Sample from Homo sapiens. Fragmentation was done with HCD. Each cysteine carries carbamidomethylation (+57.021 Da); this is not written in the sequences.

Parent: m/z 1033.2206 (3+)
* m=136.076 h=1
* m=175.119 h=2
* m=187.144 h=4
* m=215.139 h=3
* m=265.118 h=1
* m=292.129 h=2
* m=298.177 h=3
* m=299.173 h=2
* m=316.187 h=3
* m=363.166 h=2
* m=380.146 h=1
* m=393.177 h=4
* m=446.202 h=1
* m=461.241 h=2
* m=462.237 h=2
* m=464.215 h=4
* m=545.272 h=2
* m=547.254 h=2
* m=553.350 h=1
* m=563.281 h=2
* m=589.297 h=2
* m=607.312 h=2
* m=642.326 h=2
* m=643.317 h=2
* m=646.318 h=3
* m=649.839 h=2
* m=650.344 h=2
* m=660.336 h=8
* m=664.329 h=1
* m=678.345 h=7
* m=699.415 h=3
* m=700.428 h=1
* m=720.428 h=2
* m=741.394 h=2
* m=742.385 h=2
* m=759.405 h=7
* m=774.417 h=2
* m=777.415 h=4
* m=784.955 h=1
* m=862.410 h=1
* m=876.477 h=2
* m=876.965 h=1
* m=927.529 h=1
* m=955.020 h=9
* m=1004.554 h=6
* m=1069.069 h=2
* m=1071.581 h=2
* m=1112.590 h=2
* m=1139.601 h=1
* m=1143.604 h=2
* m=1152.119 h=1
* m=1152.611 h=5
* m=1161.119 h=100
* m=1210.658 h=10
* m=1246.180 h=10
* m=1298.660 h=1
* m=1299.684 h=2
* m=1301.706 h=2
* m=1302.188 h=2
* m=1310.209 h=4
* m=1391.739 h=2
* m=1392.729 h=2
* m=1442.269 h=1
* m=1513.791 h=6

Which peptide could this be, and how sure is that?
1. TITYQAVPSEVPNEEPKVATAYRPPALR - 99%

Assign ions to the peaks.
{"136.076": "immonium Y", "175.119": "y1", "187.144": "a2", "215.139": "b2", "265.118": "internal TY", "292.129": "internal YQ", "298.177": "b3-H2O", "299.173": "internal QAV", "316.187": "b3", "363.166": "internal YQA", "393.177": "internal TYQ", "461.241": "b4-H2O", "462.237": "internal YQAV", "464.215": "internal TYQA", "553.350": "y5", "589.297": "b5-H2O", "607.312": "b5", "660.336": "b6-H2O", "678.345": "b6", "720.428": "y13^2", "759.405": "b7-H2O", "777.415": "b7", "784.955": "y14^2", "955.020": "y17^2", "1004.554": "y18^2", "1069.069": "y19^2", "1112.590": "y20^2", "1152.119": "y21-H2O^2", "1152.611": "y21-NH3^2", "1161.119": "y21^2", "1210.658": "y22^2", "1246.180": "y23^2", "1301.706": "y24-NH3^2", "1310.209": "y24^2", "1391.739": "y25^2", "1442.269": "y26^2"}

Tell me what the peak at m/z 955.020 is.
Ion y17^2 is the peak at m/z 955.020: the last 17 residues (PNEEPKVATAYRPPALR), charge 2+.

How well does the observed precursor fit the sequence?
The calculated value is m/z 1033.2154, and the resulting error is +5.0 ppm.